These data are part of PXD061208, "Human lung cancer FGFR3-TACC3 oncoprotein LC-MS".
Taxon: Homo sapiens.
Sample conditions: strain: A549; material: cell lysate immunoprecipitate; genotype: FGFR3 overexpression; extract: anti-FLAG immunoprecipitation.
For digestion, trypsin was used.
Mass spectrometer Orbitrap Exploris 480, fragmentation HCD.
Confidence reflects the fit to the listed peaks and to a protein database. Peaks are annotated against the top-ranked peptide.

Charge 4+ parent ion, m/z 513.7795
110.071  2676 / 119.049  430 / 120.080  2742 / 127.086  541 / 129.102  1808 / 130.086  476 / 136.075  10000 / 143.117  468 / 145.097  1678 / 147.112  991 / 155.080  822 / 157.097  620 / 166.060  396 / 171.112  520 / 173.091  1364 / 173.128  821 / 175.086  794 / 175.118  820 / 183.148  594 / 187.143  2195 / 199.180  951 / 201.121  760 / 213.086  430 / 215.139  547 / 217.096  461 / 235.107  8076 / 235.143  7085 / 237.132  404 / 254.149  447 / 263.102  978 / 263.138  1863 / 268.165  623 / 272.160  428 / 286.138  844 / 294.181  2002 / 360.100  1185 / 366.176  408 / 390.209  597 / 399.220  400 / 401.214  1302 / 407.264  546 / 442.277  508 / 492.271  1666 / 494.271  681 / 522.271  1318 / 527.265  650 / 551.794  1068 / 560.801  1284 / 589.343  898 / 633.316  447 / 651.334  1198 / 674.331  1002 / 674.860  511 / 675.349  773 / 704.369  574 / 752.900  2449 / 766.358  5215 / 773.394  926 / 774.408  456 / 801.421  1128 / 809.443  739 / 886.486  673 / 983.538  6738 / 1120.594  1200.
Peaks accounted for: 175.12 (y1+ +R), 390.21 (y3+ +TN), 527.27 (y4+ +H), 674.33 (y5+ +F), 773.39 (y6+ +V), 886.49 (y7+ +L), 983.54 (y8+ +P), 492.27 (y8++), 1120.59 (y9+ +H), 560.80 (y9++), 674.86 (y11++ +EV), 752.90 (y13++ +GV), 809.44 (y14++ +L), 263.14 (b2+ +YV), 551.79 (y9-H2O++), 235.14 (a2+), 129.10 (internal GV-CO), 143.12 (internal VA-CO), 145.10 (internal AT-CO), 155.08 (internal AT-H2O), 157.10 (internal GV), 171.11 (internal VA), 173.09 (internal AT), 187.14 (internal TL-CO), 215.14 (internal TL), 237.13 (internal VH), 254.15 (internal VAT-H2O), 272.16 (internal VAT), 286.14 (internal GVE), 366.18 (internal EVH), 399.22 (internal LGVE), 110.07 (immonium H), 120.08 (immonium F), 136.08 (immonium Y)
Proposed sequence: YVATLGVEVHPLVFHTNR, 0.99
Modified residues: none
Formula: C95H146N26O25
Mass error: -3.1 ppm
Matched intensity: 62%
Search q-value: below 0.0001
Source protein: GTP-binding nuclear protein Ran (RAN, P62826)
Location: 39-56
Protein's organism: Homo sapiens
Precursor neutral mass: 2051.089 Da